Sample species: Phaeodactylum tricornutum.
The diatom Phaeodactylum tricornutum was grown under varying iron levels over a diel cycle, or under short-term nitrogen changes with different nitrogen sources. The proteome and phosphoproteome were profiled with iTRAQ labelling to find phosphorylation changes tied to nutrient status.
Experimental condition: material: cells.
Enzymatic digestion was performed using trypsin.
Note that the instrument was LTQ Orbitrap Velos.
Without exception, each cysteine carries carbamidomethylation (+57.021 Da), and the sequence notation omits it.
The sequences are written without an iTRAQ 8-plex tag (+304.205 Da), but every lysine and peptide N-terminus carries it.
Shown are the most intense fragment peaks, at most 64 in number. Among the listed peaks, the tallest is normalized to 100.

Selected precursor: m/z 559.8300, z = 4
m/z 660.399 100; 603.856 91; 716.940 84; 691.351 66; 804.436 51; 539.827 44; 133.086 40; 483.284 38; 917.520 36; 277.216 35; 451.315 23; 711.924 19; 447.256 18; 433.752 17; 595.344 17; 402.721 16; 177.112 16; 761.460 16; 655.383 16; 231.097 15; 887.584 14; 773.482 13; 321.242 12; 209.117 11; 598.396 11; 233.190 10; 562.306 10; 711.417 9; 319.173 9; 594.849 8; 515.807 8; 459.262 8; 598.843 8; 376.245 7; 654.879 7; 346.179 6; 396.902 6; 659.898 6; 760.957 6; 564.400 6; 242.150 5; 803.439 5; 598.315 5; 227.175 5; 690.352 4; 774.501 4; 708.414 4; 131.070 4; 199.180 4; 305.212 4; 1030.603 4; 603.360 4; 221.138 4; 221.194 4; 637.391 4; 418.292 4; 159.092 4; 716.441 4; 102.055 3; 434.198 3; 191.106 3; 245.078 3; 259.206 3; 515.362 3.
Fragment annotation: 102.055 is E immonium, 199.180 is internal IL-CO, 227.175 is internal IL, 242.150 is internal IQ, 245.078 is internal DE, 305.212 is intact tag, 319.173 is y3, 376.245 is b1, 433.752 is y5^2, 434.198 is y4, 483.284 is y6^2, 539.827 is y7^2, 562.306 is b3, 594.849 is y8-H2O^2, 595.344 is y8-NH3^2, 603.856 is y8^2, 660.399 is y9^2, 691.351 is b4, 716.940 is y10^2, 773.482 is y11^2, 804.436 is b5, 917.520 is b6, 1030.603 is b7
Candidate: AADEILIQLVKDSGR
Reliability: confident
Formula: C84[13C]14H170N26[15N]2O30; Explained intensity: 61%; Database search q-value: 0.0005; Source protein: isoleucine--tRNA ligase (PTTT1_LOCUS22731, A0A8J9X4S7); Position in protein: 347-361; Order taken from the database: A2-D3, S13-R15